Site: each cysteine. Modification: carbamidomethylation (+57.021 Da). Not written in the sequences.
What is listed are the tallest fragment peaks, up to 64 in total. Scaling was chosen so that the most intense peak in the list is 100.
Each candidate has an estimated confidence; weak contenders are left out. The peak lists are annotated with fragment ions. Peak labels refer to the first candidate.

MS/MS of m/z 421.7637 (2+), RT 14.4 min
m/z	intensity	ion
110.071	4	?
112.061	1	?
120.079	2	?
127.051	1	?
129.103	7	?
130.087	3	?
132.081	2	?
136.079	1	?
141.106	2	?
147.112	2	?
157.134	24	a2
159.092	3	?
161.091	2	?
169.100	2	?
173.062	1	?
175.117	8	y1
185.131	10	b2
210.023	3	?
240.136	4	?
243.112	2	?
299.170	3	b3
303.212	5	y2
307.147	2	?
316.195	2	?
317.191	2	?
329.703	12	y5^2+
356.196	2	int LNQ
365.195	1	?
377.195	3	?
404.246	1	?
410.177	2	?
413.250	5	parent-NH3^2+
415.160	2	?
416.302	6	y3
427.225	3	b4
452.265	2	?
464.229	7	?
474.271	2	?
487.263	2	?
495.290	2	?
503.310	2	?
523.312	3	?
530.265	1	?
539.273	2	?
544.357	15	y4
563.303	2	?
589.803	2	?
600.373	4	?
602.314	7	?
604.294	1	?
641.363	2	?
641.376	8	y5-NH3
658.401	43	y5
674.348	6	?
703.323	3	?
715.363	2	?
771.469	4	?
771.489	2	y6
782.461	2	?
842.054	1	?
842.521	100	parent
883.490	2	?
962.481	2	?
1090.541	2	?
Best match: ALNQIKR
Posterior probability: 99%
Mods: none | Matched intensity: 66% | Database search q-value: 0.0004 | Precursor neutral mass: 841.513 Da | Residues whose order the peaks leave open: none

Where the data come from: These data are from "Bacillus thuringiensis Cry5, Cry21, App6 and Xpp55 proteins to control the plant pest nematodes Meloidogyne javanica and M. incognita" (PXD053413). Sample source (organism): Bacillus thuringiensis. Protein (10 µg) reduced with DTT, alkylated with iodoacetamide, trypsin digested; nanoLC on C18 (7–40% acetonitrile, 20 min) with data-dependent acquisition on a TripleTOF 6600plus. Peptides were produced with trypsin as the protease. The mass spectrometer used for acquisition was TripleTOF 6600.